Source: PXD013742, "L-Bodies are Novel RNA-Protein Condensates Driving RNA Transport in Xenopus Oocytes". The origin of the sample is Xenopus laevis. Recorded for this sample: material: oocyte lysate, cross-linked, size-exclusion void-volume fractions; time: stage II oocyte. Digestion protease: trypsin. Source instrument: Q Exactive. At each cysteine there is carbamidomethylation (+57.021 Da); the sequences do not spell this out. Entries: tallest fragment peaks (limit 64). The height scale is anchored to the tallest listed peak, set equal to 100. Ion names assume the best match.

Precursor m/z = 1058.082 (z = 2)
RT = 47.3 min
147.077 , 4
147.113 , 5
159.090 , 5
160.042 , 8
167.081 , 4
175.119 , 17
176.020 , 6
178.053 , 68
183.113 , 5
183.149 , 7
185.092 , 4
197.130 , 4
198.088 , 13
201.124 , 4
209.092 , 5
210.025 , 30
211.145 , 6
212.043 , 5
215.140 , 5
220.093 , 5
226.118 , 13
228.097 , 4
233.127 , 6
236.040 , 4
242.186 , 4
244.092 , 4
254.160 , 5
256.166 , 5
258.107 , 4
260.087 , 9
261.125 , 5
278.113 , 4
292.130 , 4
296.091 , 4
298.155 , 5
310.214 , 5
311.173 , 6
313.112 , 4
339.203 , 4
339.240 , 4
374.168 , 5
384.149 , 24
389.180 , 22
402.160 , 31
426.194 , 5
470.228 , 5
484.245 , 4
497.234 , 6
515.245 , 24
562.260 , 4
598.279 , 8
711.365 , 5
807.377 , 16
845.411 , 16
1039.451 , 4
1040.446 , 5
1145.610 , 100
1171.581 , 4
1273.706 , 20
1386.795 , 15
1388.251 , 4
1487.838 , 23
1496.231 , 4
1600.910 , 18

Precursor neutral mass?
Using (m/z − 1.00728) × 2, the mass is 2114.149 Da.

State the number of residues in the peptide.
The peptide has 19 residues.

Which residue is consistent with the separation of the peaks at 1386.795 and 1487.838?
Between the peaks lies a gap of 101.043, matching threonine (T), for which the residue mass is 101.048.

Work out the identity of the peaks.
175.119 (y1+), 807.377 (y6+), 1145.610 (y9+), 1273.706 (y10+), 1386.795 (y11+), 1487.838 (y12+), 1600.910 (y13+), 260.087 (b3+), 402.160 (b5+), 515.245 (b6+), 313.112 (b4-H2O+), 384.149 (b5-H2O+), 497.234 (b6-H2O+), 711.365 (b8-H2O+), 374.168 (a5+), 183.149 (int PI-CO), 197.130 (int IT-H2O), 211.145 (int PI), 215.140 (int IT), 242.186 (int LK), 244.092 (int GDA), 256.166 (int AAI), 258.107 (int DAA), 339.240 (int LKP)

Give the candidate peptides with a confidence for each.
1. SGDAAIITLKPIKPFCVER (confidence 0.99)